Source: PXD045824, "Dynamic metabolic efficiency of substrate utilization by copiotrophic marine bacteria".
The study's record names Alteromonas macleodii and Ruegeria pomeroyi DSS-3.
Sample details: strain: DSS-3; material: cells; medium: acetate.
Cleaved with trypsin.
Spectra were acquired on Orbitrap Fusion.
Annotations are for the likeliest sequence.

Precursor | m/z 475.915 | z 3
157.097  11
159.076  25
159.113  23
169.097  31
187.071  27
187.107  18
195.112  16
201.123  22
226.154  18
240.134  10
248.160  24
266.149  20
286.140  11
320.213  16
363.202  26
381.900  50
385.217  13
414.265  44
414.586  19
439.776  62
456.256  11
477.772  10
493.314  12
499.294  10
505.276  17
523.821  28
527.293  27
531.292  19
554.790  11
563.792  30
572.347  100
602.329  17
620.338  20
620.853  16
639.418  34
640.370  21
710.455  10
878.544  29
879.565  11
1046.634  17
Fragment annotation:
* 563.792 = y11^2
* 527.293 = y5
* 187.071 = b2
* 159.076 = a2
* 248.160 = y2
* 620.338 = y12^2
* 385.217 = y3
* 456.256 = y4
* 554.790 = y11-18^2
* 286.140 = int. DLG
* 477.772 = y9^2
Potential peptides:
#1 ADLGDADKIAAHTK (high)
Mods: none | Elemental formula: C60H100N18O22 | Monoisotopic mass: 1424.7260 Da | Matched intensity: 22% | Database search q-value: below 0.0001 | From protein: Propionyl-CoA carboxylase beta chain (pccB, Q5LUG0) | Protein positions: 442-455 | Species: Ruegeria pomeroyi | Measured neutral mass: 1424.723 Da
Likely co-fragmented peptide: VSPPPAPAAPKPAVK/3 at m/z 476.28, with b2 187.107, y6 639.418, y7 710.455, y9 878.544, y11 1046.634